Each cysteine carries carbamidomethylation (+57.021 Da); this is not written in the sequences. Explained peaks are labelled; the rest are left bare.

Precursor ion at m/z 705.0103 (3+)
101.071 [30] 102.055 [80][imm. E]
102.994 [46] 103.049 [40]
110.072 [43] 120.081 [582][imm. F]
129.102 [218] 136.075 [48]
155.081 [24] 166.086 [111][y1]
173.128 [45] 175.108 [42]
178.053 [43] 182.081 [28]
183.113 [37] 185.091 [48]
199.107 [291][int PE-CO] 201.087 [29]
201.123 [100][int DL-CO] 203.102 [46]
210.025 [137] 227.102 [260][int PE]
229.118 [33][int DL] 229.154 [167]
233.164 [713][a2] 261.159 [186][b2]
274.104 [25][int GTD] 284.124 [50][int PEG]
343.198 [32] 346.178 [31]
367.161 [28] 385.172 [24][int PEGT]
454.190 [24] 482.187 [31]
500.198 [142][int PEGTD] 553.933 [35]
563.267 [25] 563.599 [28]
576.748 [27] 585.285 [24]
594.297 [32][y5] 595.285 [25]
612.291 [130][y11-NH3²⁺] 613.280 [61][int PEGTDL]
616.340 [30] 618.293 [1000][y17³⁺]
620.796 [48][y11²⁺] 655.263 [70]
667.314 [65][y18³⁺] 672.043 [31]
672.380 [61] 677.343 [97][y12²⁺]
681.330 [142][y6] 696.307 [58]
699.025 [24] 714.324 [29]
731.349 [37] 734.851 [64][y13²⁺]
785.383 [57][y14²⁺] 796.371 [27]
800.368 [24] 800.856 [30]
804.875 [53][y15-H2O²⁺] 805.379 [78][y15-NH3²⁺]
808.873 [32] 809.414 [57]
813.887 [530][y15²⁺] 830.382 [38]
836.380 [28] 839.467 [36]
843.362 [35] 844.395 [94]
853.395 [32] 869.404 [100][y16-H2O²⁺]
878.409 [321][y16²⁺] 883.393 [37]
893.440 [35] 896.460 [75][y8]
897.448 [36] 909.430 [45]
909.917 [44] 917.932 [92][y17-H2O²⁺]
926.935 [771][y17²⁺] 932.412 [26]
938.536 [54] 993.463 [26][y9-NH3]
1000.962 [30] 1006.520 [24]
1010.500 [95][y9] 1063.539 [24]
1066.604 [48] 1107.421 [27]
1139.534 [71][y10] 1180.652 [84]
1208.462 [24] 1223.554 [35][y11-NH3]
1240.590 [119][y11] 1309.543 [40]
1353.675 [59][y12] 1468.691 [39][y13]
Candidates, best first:
- IFPEGTDLTENSKSRSNAF [firm, 99%]
PTMs: none | Calculated monoisotopic mass: 2112.0124 Da | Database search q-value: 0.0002 | Taxon: Homo sapiens

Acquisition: Origin (species): Homo sapiens. Conditions of this sample: material: prefrontal cortex, sarkosyl-insoluble filament extract; clinical group: FTLD-TDP type C; extract: sarkosyl-insoluble, chymotrypsin digest; fraction: 4. Enzyme used for proteolysis: chymotrypsin. Instrument used: Q Exactive Plus. Fragmentation used: HCD.